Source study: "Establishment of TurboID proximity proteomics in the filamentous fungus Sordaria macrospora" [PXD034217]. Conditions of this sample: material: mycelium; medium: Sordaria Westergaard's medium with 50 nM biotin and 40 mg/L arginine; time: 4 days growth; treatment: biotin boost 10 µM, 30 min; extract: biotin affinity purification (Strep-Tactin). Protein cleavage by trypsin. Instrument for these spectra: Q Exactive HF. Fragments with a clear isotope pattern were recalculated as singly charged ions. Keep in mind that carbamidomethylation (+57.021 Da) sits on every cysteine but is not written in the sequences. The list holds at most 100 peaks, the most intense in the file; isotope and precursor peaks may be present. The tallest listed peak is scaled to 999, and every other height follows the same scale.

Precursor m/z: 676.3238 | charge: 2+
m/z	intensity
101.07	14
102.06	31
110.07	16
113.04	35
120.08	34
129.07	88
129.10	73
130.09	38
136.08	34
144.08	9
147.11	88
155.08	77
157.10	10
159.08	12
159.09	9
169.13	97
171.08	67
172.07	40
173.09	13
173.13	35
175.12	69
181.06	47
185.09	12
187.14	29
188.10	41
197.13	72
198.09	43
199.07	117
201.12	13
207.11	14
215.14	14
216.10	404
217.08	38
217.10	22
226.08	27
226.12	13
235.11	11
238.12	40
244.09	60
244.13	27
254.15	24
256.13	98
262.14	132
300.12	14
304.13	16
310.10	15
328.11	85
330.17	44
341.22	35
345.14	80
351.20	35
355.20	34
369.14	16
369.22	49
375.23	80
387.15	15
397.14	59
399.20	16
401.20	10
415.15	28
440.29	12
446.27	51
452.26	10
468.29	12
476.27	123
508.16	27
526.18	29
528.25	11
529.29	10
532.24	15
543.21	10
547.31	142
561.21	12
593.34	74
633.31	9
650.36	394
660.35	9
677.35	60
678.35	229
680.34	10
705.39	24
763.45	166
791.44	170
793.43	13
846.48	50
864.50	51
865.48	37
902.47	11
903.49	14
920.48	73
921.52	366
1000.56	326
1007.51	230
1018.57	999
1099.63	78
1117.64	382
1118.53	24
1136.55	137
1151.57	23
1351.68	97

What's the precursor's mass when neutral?
Mass (neutral) 1350.633 Da, computed as (m/z − 1.00728) × 2.

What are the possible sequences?
TNESEIMATIDK
ID confidence: high, 99%

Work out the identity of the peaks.
E immonium (102.06), y1-H2O (129.10), y1-NH3 (130.09), y1 (147.11), a2 (188.10), b2-H2O (198.09), b2-NH3 (199.07), b2 (216.10), b2 M+1 (217.10), y2-H2O (244.13), y2 (262.14), int MAT (304.13), b3-NH3 (328.11), int SEI (330.17), b3 (345.14), y3 (375.23), int ATID (401.20), b4-NH3 (415.15), y4 (476.27), y5-H2O (529.29), b5-H2O (543.21), y5 (547.31), b5 (561.21), y6 (678.35), y7 (791.44), y8-H2O (902.47), y8 (920.48), y9 (1007.51), y10-H2O (1118.53), y10 (1136.55)

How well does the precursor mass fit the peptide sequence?
The expected m/z is 676.3241, making the error -0.5 ppm.